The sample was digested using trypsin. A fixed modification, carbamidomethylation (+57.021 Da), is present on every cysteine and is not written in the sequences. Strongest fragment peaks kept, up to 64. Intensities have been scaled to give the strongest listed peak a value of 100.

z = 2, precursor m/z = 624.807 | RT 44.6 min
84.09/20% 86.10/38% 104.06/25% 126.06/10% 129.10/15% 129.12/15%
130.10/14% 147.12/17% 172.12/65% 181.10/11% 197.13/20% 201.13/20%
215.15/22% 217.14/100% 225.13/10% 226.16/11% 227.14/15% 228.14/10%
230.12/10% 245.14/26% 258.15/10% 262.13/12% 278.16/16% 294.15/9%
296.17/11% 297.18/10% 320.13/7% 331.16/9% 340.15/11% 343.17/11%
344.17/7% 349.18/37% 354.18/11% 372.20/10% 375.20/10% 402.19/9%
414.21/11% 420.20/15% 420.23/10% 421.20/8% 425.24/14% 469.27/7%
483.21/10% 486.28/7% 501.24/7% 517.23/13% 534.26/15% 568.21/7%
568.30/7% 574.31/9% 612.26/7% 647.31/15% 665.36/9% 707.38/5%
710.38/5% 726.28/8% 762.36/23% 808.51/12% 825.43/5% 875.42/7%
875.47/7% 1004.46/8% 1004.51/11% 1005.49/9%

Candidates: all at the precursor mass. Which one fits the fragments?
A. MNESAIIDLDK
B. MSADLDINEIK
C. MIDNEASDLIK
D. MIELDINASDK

Option D. Matched b and y ion counts: 2 for A, 1 for B, 3 for C and 10 for D.

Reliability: secure, 99%
Fragment assignments: y1-H2O at 129.10, y1 at 147.12, a2 at 217.14, b2 at 245.14, y2 at 262.13, y3-H2O at 331.16, y3 at 349.18, y4-H2O at 402.19, y4 at 420.20, y4 isotope at 421.20, b4-H2O at 469.27, y5-NH3 at 517.23, y5 at 534.26, y6 at 647.31, y7 at 762.36, y8 at 875.47, y9 at 1004.46